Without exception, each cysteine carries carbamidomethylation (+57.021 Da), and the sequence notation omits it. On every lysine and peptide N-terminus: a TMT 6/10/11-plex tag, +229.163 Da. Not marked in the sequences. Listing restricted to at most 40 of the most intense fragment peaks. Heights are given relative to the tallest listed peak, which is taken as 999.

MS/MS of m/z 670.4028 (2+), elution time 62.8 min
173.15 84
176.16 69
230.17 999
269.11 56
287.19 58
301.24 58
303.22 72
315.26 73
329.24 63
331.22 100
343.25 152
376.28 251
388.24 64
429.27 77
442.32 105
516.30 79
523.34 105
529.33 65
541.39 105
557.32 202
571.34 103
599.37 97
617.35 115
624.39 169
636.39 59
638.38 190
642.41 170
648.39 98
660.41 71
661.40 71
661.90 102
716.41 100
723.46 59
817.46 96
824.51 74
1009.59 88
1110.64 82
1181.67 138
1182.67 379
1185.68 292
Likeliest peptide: TGQTVTFK
Estimated probability: 99%
Elemental formula: C55[13C]8H104N12[15N]2O17 | Bond coverage: 7 of 7 | Protein: Thiosulphate-binding protein (Synpcc7942_1686, Q31MK3) | Species: Synechococcus elongatus | Observed mass: 1338.791 Da
Peak assignments: 230.17: whole tag; 303.22: a1; 331.22: b1; 376.28: y1; 388.24: b2; 516.30: b3; 523.34: y2; 617.35: b4; 624.39: y3; 661.40: parent-18^2+; 661.90: parent-18^2+ iso1; 716.41: b5; 723.46: y4; 817.46: b6; 824.51: y5; 1009.59: y7

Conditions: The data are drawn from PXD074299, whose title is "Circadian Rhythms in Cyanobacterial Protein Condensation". Organism: Synechococcus elongatus PCC 7942 = FACHB-805. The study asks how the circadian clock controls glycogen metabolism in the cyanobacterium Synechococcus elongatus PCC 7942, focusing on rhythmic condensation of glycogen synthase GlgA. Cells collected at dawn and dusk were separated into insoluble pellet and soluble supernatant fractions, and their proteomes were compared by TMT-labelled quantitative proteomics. Conditions of this sample: strain: PCC 7942; time: dusk; extract: soluble supernatant fraction. Enzyme used for proteolysis: trypsin. Data were collected with HCD fragmentation on Orbitrap Fusion Lumos.